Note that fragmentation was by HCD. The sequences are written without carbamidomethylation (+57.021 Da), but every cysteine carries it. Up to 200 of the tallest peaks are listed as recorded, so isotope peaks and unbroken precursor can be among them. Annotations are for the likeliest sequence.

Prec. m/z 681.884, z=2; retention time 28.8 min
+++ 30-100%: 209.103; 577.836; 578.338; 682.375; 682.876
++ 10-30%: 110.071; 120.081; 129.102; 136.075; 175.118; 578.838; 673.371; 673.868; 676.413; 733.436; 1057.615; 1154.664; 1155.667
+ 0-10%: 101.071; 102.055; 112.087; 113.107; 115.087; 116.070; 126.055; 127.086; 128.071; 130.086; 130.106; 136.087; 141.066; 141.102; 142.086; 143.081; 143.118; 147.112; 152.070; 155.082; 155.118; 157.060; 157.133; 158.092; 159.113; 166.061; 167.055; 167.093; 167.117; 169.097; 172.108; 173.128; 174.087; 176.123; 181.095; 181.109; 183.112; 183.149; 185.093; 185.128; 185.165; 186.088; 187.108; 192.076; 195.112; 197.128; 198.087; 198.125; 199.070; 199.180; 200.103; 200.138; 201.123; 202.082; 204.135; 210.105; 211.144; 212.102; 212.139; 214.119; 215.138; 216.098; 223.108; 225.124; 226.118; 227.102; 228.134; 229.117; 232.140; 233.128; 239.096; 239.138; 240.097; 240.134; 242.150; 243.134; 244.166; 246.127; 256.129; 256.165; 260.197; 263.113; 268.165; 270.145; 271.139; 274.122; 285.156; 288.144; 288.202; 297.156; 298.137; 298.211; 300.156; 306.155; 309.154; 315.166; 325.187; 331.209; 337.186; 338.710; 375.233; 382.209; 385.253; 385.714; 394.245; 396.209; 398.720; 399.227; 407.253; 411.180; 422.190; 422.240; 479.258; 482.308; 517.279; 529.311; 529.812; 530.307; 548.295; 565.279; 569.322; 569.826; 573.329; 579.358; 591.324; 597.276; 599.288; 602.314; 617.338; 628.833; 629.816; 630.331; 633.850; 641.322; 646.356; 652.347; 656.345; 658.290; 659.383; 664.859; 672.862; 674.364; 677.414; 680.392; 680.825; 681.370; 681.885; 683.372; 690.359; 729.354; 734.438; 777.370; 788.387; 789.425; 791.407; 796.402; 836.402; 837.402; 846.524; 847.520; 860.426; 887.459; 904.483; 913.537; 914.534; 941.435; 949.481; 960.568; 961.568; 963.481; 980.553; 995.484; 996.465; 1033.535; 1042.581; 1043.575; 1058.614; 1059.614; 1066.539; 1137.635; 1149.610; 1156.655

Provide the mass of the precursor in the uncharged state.
Evaluating 2 × (m/z − 1.00728) gives 1361.753 Da.

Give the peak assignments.
y11++ = 577.836, y11++ M+1 = 578.338, b2 = 209.103, y11 = 1154.664, y1 = 175.118, y11 M+1 = 1155.667, y11++ M+2 = 578.838, y6 = 676.413, immonium H = 110.071, precursor-NH3++ = 673.371, y7 = 733.436, y10 = 1057.615, precursor-NH3++ M+1 = 673.868, y10++ = 529.311, a2 = 181.109, y8 = 846.524, internal PN = 212.102, internal PPN = 309.154, internal PPNLG = 479.258, y7 M+1 = 734.438, y10 M+1 = 1058.614, y9 = 960.568, precursor++ = 681.885, y6 M+1 = 677.414, internal PPNL = 422.240, y1-NH3 = 158.092, y10++ M+1 = 529.812, internal NL = 228.134, y5 = 579.358, internal PL = 211.144, internal PNL = 325.187, internal PL-CO = 183.149, b3 = 306.155, precursor-NH3++ M+2 = 674.364, internal NL-CO = 200.138, internal NLG = 285.156, y11-NH3++ = 569.322, internal PP-CO = 167.117, internal PP = 195.112, y11-NH3 = 1137.635, y10 M+2 = 1059.614, b2 M+1 = 210.105, b6 = 630.331, y8 M+1 = 847.520, immonium R-NH3 = 112.087, y9 M+1 = 961.568, b3-H2O = 288.144, internal PNLG = 382.209, internal GP = 155.082, y1 M+1 = 176.123, y6++ = 338.710, y11-NH3++ M+1 = 569.826, internal LGP = 268.165, y4 = 482.308, internal GP-CO = 127.086, y6-NH3 = 659.383, y3 = 385.253, y2 = 288.202

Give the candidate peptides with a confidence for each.
- AHPPNLGPPPPLR, 99%

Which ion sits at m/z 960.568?
The annotation at m/z 960.568 is y9, which stands for the last 9 residues (NLGPPPPLR), charge 1+.

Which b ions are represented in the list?
b2, b3 and b6.